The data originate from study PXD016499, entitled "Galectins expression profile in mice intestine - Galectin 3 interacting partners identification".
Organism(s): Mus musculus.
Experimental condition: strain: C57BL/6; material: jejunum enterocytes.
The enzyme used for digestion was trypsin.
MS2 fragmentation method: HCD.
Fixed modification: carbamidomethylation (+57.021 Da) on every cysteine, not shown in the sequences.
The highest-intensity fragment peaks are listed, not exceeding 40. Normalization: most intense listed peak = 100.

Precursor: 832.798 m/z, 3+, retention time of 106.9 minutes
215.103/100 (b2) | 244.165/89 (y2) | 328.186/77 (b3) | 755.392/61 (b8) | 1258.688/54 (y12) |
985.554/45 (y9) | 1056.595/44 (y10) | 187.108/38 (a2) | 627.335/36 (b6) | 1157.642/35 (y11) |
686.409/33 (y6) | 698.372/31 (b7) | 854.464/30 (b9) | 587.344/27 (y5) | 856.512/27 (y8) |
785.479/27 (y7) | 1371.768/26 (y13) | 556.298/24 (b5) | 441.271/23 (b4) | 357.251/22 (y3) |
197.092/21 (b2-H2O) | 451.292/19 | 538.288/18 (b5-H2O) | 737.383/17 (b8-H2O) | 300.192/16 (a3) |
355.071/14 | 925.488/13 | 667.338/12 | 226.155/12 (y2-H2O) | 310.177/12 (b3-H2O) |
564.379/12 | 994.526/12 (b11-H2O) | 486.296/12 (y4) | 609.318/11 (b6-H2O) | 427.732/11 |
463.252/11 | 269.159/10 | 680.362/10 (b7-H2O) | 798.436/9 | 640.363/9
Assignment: [Acetyl]-TALLDAAGVASLLTTAEAVVTEIPK (90%)
Mods: acetylation on the N-terminus
Matched intensity: 89%
Cleavages seen: 20 of 24
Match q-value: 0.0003
Precursor neutral mass: 2495.372 Da
Order not fixed by the main ion series: T1-A2, A10-L12, P24-K25